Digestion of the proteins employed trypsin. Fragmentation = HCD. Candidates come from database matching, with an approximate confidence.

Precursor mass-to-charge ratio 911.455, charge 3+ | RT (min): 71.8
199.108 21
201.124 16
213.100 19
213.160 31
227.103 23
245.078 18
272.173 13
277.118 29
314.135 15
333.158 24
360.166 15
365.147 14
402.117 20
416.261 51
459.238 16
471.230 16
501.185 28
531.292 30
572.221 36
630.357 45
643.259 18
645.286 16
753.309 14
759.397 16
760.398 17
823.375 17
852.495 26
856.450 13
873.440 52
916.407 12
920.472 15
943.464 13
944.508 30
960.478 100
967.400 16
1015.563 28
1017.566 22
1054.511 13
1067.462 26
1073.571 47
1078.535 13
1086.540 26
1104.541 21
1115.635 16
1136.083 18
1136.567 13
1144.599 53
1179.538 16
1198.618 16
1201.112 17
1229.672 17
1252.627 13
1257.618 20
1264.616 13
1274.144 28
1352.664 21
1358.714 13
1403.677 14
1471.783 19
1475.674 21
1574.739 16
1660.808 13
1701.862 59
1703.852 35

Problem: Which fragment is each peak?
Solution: y3 at 416.261 | y4 at 531.292 | y5 at 630.357 | y6 at 759.397 | y7 at 873.440 | y8 at 960.478 | y9 at 1073.571 | y10 at 1144.599 | y15 at 1701.862 | y19²⁺ at 1086.540 | y20²⁺ at 1136.083 | y22²⁺ at 1274.144 | b3 at 333.158 | b13 at 1475.674 | y8-NH3 at 943.464 | internal-PTD at 314.135

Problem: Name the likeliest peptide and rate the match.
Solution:
* GQFEVSVFHPTDMIALSNEVDIQR (0.99)